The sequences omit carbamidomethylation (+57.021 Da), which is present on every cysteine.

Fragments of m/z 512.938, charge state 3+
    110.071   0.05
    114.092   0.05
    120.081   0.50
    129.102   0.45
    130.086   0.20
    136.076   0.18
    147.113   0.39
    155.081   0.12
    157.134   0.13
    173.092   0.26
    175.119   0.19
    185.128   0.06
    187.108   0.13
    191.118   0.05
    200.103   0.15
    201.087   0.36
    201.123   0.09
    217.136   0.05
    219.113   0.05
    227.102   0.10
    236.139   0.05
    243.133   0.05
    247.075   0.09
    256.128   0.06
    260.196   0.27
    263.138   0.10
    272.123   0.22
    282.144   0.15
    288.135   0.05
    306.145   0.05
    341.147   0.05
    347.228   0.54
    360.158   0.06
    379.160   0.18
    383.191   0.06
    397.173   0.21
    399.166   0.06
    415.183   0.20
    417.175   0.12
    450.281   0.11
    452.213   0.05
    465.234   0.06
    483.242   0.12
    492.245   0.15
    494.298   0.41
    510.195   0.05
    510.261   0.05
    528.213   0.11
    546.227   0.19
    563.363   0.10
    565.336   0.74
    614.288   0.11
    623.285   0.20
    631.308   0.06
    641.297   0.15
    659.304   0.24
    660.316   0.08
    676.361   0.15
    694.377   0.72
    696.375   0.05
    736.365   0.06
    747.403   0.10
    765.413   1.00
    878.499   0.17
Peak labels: imm F (120.081) | y1-H2O (129.102) | y1-NH3 (130.086) | y1 (147.113) | internal LA-CO (157.134) | internal AE-CO (173.092) | internal LA (185.128) | internal AF-CO (191.118) | internal AE (201.087) | internal SL (201.123) | internal AF (219.113) | internal DM (247.075) | y2 (260.196) | internal AEA (272.123) | b2-H2O (282.144) | internal AFS-H2O (288.135) | internal AFS (306.145) | y3 (347.228) | internal DML (360.158) | b3-H2O (397.173) | b3 (415.183) | y4 (494.298) | b4-H2O (528.213) | b4 (546.227) | y5 (565.336) | a5 (631.308) | b5-H2O (641.297) | b5 (659.304) | y6-H2O (676.361) | y6 (694.377) | y7-H2O (747.403) | y7 (765.413) | y8 (878.499)
Best hit: (ac)-EKDMLLAEAFSLK
Est. probability: 80%
Could also be: EK(ac)DMLLAEAFSLK - 10%
Protein match: Unconventional myosin-XVIIIa (Myo18a, Q9JMH9) | Position in protein: 1483-1495

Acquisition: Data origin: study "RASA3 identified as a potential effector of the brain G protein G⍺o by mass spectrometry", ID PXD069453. Sample from Mus musculus. Recorded for this sample: material: whole brain lysate immunoprecipitate; treatment: control IgG IP; extract: gel plug in-gel tryptic digest. The protein sample was treated with trypsin for digestion. The peptides were measured on Q Exactive Plus.